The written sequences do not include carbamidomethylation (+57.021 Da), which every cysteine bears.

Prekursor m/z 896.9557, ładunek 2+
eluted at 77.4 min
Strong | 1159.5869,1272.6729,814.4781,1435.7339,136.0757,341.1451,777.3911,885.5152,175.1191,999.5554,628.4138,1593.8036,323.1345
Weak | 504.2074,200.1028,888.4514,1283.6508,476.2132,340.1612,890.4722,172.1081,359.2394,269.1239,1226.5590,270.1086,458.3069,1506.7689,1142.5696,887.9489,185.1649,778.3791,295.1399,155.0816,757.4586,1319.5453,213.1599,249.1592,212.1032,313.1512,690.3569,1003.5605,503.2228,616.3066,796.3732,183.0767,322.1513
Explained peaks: y1 (175.1191), y3 (359.2394), y4 (458.3069), y6 (628.4138), y7 (757.4586), y8 (814.4781), y9 (885.5152), y10 (999.5554), y11 (1159.5869), y12 (1272.6729), y13 (1435.7339), y14 (1506.7689), y15 (1593.8036), b2 (200.1028), y11-NH3 (1142.5696), b2-NH3 (183.0767), b3-H2O (269.1239), b3-NH3 (270.1086), b4-H2O (340.1612), b4-NH3 (341.1451), b5-H2O (503.2228), b5-NH3 (504.2074), b6-H2O (616.3066), a2 (172.1081), precursor-H2O 2+ (887.9489), int(LV-CO) (185.1649), int(LV) (213.1599), Imm-Y (136.0757)
What it could be:
1. QASAYICNAGEGLVALR [99%]
PTMs: only the fixed ones | Calculated mass: 1791.8938 Da | Bonds covered: 13 of 16 | From protein: Zeta-carotene desaturase (KK1_007127, A0A151U5C7) | Taxon: Cajanus cajan | Observed mass: 1791.897 Da | Residues whose order the peaks leave open: Q1-A2, G12-L13, A15-L16

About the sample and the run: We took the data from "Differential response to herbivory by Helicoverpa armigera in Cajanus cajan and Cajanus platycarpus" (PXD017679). Organism(s): Cajanus cajan. Leaf proteomes of pod borer susceptible Cajanus cajan and resistant wild relative Cajanus platycarpus are compared after Helicoverpa armigera herbivory. The design likely includes control and herbivore-fed leaves at time points such as 96 h. The digest was prepared with trypsin. Note that the instrument was Q Exactive HF.